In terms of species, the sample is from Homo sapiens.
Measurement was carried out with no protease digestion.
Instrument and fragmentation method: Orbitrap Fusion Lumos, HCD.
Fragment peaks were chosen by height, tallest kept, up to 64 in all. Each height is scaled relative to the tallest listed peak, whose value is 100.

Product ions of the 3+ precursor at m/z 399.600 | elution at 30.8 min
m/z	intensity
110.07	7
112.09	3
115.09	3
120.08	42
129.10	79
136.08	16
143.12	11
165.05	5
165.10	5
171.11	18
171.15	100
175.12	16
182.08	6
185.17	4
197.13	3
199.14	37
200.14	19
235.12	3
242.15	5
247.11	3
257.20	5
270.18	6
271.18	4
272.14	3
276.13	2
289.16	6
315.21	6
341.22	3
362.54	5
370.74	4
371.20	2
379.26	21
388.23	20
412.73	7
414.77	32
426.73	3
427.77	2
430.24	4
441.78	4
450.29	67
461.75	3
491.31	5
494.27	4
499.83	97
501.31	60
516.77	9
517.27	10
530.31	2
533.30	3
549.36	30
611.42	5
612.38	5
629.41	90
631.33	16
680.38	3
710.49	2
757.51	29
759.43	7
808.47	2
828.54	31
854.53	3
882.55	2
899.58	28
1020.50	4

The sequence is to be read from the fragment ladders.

Taking the precursor at m/z 399.600 with its charge of 3+, we get a neutral mass of 1195.778 Da.

y series, read from the C-terminus, beginning at water plus a proton (19.018):
y1 175.12: +156.10 = R
y2 289.16: +114.04 = N
y3 388.23: +99.07 = V
y4 501.31: +113.08 = L/I
y5 629.41: +128.10 = K
y6 757.51: +128.10 = K
y7 828.54: +71.03 = A
y8 899.58: +71.04 = A
From the final y ion to the full peptide (MH+): 297.21 = an unresolved gap

These steps get as far as [gap 297.21]AAKKLVNR, leaving the gaps open. Mass does not tell L from I, so L stands for either.

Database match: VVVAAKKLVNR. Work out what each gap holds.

VVV weighs 297.205, for the gap of 297.21.
Calculated mass 1195.776 Da; observed 1195.778 Da.

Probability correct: 99%
Ion assignments: 112.09 (immonium R-NH3); 143.12 (VA-CO internal); 171.11 (VA internal); 171.15 (a2); 175.12 (y1); 199.14 (b2); 200.14 (AK internal); 242.15 (VAA internal); 257.20 (KK internal); 270.18 (VVA internal); 271.18 (AAK internal); 272.14 (y2-NH3); 289.16 (y2); 315.21 (y5^2); 341.22 (VVAA internal); 370.74 (y6-NH3^2); 371.20 (y3-NH3); 379.26 (y6^2); 388.23 (y3); 414.77 (y7^2); 441.78 (y8-NH3^2); 450.29 (y8^2); 491.31 (y9-NH3^2); 499.83 (y9^2); 501.31 (y4); 549.36 (y10^2); 612.38 (y5-NH3); 629.41 (y5); 757.51 (y6); 828.54 (y7); 882.55 (y8-NH3); 899.58 (y8)